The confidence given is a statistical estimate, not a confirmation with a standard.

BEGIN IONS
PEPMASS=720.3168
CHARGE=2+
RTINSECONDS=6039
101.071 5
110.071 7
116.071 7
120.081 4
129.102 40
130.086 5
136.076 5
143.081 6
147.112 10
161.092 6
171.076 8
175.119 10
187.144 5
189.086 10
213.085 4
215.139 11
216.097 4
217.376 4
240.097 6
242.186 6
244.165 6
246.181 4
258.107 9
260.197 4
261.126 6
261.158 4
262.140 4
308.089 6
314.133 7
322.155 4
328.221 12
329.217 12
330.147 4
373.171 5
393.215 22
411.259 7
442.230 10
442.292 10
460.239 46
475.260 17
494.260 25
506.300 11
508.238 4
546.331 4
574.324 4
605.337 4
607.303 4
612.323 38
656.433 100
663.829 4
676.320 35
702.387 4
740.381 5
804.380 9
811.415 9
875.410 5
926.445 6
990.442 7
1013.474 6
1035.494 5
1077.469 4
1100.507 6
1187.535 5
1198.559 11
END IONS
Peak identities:
175.12	y1 +R
322.16	y2 +M(+15.99)
508.24	y3 +W
676.32	y5 +PA
804.38	y6 +Q
875.41	y7 +A
990.44	y8 +D
1077.47	y9 +S
189.09	b2 +ST
612.32	y5-CH4SO
740.38	y6-CH4SO
811.42	y7-CH4SO
926.45	y8-CH4SO
1013.47	y9-CH4SO
1100.51	y10-CH4SO
1187.54	y11-CH4SO
171.08	b2-H2O
258.11	b3-H2O
161.09	a2
101.07	Q immonium
Peptide: STSSSDAQPAWM(+15.99)R
How sure: firm
Other possibilities: none found
Mods: oxidation on M12 | Elemental formula: C58H90N18O23S | Intensity explained: 28% | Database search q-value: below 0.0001 | Species: Danio rerio | Order not fixed by the main ion series: S1-T2, P9-A10

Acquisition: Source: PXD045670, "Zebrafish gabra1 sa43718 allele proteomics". The sample under study is from Danio rerio. Proteomics of whole brain homogenates from zebrafish larvae carrying the gabra1 sa43718 nonsense allele compared with wildtype siblings. Pools of nine brains per genotype with two biological replicates were analysed to find proteins with abnormal expression after loss of gabra1 function. Sample conditions: material: whole brain homogenate. Proteolysis was carried out with trypsin. The instrument was Q Exactive.